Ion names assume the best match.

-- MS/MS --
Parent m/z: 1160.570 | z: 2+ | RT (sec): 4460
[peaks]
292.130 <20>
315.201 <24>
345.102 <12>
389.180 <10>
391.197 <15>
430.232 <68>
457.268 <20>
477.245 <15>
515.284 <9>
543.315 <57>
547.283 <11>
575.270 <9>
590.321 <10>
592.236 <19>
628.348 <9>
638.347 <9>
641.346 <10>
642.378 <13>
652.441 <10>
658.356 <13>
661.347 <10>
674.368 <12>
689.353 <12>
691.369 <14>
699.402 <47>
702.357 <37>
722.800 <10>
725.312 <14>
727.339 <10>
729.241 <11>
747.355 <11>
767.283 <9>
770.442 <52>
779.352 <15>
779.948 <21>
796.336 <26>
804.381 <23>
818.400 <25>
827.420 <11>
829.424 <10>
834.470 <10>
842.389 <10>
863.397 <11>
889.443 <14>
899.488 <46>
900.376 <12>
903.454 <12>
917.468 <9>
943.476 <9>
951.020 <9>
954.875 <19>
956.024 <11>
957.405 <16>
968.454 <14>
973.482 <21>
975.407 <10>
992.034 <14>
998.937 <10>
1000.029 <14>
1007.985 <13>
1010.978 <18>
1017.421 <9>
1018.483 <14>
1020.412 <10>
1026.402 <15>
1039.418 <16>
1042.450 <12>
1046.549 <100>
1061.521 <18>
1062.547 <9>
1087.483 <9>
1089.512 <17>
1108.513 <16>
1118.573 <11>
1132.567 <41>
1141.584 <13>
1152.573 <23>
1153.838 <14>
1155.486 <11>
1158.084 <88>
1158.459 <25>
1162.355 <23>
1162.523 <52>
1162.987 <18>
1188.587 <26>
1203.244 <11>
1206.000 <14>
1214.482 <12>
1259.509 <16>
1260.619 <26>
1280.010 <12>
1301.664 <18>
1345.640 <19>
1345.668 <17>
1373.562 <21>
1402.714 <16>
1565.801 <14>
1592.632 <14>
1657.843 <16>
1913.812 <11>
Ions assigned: 547.283 is y5+ | 747.355 is y7+ +AE | 804.381 is y8+ +G | 917.468 is y9+ +L | 1061.521 is y11+ +SG | 1132.567 is y12+ +A | 689.353 is b6+ | 818.400 is b7+ +E | 889.443 is b8+ +A | 1018.483 is b9+ +E | 1089.512 is b10+ +A | 1188.587 is b11+ +V
ID: LDLSM[+15.9949]LEAEAVASGLGAEDLGSR 0.90
Mods: oxidation on M5
Molecular formula: C96H162N26O38S
Share of listed intensity explained: 12%
Cleavages seen: 11 of 22
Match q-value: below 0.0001
Organism: Arabidopsis thaliana

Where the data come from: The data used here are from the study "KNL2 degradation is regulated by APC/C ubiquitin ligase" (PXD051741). Sample: Arabidopsis thaliana. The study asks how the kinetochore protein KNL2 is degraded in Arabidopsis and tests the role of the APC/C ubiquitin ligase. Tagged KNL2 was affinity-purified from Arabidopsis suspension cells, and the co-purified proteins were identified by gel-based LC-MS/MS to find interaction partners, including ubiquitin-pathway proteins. Sample details: extract: IgG bead affinity purification, in-gel tryptic digest. Protease used: trypsin. What were the spectra measured on? maXis.